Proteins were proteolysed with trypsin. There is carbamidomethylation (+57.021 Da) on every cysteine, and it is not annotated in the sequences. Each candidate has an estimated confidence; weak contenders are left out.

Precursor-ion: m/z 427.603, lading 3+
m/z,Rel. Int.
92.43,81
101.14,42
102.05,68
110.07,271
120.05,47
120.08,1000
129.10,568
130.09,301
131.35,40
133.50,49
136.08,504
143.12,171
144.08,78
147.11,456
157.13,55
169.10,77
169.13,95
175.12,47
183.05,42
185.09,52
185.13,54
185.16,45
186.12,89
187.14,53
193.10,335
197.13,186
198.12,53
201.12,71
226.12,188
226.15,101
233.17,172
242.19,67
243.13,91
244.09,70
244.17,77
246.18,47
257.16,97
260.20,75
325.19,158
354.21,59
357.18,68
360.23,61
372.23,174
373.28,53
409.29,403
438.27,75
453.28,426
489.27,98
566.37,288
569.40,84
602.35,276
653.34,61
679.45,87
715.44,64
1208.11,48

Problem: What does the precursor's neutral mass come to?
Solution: In daltons, 1279.787, from (m/z − 1.00728) × 3.

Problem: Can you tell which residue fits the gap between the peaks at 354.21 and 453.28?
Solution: The residue mass of valine (V) is 99.07, which matches the gap of 99.07.

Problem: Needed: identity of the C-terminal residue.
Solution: Lysine, i.e. K.

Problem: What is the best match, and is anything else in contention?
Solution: KPQVLLLENVK
Confidence: near certain

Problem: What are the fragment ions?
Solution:
y1-18: 129.10
y1: 147.11
b4: 453.28
y1-17: 130.09
b5: 566.37
y5: 602.35
int. PQV: 325.19
b2: 226.15
y4: 489.27
b6: 679.45
b3-17^2+: 169.10
int. PQVL: 438.27
imm E: 102.05
int. LEN: 357.18
y6: 715.44
y3: 360.23
b3: 354.21
y2: 246.18